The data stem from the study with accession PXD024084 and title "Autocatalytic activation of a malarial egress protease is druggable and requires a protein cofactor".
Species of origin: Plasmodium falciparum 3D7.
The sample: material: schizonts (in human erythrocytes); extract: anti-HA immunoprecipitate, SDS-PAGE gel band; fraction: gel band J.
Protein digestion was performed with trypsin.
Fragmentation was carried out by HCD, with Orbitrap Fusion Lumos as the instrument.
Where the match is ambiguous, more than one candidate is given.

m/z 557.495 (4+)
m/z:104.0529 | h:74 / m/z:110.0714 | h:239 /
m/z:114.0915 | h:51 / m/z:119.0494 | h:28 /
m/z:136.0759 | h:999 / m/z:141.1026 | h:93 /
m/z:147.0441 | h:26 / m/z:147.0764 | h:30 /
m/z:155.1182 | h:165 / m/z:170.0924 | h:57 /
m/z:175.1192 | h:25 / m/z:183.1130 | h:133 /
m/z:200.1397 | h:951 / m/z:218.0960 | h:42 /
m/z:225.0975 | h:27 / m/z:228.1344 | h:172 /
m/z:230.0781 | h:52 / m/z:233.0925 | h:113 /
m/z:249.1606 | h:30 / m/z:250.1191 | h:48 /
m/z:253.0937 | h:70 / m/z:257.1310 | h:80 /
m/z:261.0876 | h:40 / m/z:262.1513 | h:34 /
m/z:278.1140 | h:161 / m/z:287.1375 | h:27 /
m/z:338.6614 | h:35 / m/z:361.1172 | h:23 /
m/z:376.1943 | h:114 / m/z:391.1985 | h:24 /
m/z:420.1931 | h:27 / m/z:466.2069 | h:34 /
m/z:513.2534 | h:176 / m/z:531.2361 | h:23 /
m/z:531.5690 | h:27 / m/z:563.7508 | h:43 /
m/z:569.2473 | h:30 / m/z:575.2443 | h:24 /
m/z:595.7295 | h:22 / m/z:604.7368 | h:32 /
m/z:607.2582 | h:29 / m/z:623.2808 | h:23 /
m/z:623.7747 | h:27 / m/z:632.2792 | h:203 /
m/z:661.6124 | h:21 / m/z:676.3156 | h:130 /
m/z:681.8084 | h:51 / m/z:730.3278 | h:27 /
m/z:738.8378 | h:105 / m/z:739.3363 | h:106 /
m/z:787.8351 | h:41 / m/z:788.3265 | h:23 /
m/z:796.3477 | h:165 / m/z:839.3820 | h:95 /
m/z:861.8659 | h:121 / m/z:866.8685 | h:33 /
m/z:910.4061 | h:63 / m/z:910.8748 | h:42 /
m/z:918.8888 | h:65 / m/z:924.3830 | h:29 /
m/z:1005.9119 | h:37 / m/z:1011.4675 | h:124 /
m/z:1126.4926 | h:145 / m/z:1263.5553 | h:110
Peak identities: {"175.1192": "y1 +R", "262.1513": "y2 +S", "376.1943": "y3 +N", "513.2534": "y4 +H", "257.1310": "y4²⁺", "676.3156": "y5 +Y", "338.6614": "y5²⁺", "839.3820": "y6 +Y", "420.1931": "y6²⁺", "910.4061": "y7 +A", "1011.4675": "y8 +T", "1126.4926": "y9 +D", "563.7508": "y9²⁺", "1263.5553": "y10 +H", "632.2792": "y10²⁺", "681.8084": "y11²⁺ +V", "738.8378": "y12²⁺ +N", "796.3477": "y13²⁺ +N[+0.9840]", "531.2361": "y13³⁺", "861.8659": "y14²⁺ +M", "918.8888": "y15²⁺ +N", "228.1344": "b2 +NI", "391.1985": "b3 +Y", "623.2808": "y10-H2O²⁺", "623.7747": "y10-NH3²⁺", "730.3278": "y12-NH3²⁺", "787.8351": "y13-NH3²⁺", "200.1397": "a2", "225.0975": "int HD-CO", "230.0781": "int N[+0.9840]N", "250.1191": "int YN-CO", "253.0937": "int HD", "278.1140": "int YN", "361.1172": "int NMN[+0.9840]", "466.2069": "int N[+0.9840]NVH", "104.0529": "imm(M)", "110.0714": "imm(H)", "136.0759": "imm(Y)", "531.5690": "y13³⁺ M+1", "739.3363": "y12²⁺ M+1"}
Likeliest peptide: NIYNMN[+0.9840]NVHDTAYYHNSR [medium, 75%]; alternatively NIYNMNN[+0.9840]VHDTAYYHNSR [very low, 25%]
The site of the modification is ambiguous.
Protein: Merozoite surface protein MSA180 (PF3D7_1014100, Q8IJQ4) | Species: Plasmodium falciparum | Precursor neutral mass: 2225.951 Da